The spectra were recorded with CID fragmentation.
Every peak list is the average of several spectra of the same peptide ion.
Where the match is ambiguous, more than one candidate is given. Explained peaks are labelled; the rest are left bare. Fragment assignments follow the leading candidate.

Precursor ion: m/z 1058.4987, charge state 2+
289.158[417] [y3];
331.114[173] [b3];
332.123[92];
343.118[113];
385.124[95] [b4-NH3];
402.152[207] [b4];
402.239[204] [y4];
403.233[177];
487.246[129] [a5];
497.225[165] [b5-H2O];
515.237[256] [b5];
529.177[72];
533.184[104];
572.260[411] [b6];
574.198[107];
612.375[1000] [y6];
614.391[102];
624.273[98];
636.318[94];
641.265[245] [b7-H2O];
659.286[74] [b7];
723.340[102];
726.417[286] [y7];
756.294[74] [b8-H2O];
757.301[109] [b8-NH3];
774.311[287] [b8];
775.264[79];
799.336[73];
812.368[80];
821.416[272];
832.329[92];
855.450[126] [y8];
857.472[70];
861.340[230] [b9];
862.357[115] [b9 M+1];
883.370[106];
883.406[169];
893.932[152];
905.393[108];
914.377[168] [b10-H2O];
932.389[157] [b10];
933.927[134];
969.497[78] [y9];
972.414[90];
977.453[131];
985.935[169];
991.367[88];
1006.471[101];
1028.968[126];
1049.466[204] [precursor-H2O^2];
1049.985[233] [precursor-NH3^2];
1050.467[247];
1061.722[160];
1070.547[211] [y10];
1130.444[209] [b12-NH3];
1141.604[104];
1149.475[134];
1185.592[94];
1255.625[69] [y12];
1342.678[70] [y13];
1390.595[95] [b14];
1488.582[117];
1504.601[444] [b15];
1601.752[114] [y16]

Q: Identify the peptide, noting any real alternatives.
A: TNDAIGSDSANTNENPILGGR (prob. 99%)

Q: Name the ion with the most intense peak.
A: The ion observed at m/z 612.375 is y6. It represents the last 6 residues (PILGGR), charge 1+.